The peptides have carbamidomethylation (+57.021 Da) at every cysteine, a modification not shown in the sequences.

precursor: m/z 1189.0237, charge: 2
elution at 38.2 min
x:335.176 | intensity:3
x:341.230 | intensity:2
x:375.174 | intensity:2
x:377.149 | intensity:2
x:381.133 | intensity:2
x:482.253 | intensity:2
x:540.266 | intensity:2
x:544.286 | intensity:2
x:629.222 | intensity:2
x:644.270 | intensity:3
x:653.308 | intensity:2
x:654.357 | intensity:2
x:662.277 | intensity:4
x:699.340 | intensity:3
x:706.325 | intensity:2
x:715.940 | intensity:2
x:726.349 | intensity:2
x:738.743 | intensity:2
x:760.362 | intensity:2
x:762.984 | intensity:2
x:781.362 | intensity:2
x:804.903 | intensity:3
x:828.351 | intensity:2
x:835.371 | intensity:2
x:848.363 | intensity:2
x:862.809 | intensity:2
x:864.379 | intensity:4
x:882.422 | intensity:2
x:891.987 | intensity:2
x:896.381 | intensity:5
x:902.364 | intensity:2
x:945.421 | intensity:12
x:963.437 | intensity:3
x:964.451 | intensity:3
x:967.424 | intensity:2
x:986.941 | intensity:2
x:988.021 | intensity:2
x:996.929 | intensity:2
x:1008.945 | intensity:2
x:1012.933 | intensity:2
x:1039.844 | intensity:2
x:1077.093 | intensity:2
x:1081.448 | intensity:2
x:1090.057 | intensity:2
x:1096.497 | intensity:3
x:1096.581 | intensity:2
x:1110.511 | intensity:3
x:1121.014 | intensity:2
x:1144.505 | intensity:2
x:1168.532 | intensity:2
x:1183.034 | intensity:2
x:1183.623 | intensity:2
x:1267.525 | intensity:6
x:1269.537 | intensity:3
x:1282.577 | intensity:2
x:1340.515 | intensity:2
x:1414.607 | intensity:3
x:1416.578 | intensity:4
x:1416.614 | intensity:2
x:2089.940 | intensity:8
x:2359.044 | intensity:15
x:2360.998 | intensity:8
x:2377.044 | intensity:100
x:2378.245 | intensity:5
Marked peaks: 335.176 is y3 | 482.253 is y4 | 653.308 is y7 | 781.362 is y8 | 896.381 is y9 | 967.424 is y10 | 1267.525 is y14 | 1414.607 is y15 | 2089.940 is y21 | 662.277 is b6 | 864.379 is b8 | 963.437 is b9 | 1110.511 is b10 | 1282.577 is b12 | 986.941 is y20-H2O++ | 644.270 is b6-H2O | 945.421 is b9-H2O | 2377.044 is parent | 377.149 is internal QM(+15.99)T
First choice: DATVQM(+15.99)TTVFGDGAADQGGGFMGK
Certainty: confident
Other candidates: -
Modified residues: oxidation on M6
Precursor mass error: -1.4 ppm
Share of listed intensity explained: 60%
Cleavages seen: 12 of 23
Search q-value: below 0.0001
Source protein: AIM24 family protein (CCNA_01172, A0A0H3C5S8)
Neutral mass: 2376.033 Da
Order taken from the database: D1-T3, V4-M6, G11-D12, G13-A14, M22-K24

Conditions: The biological material was derived from Caulobacter vibrioides NA1000. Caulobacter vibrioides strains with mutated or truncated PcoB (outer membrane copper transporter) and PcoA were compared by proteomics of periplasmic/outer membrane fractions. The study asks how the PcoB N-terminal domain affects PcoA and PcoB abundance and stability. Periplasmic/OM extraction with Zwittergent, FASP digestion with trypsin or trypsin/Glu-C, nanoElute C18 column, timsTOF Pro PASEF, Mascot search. The sample was digested using trypsin. The data come from timsTOF Pro.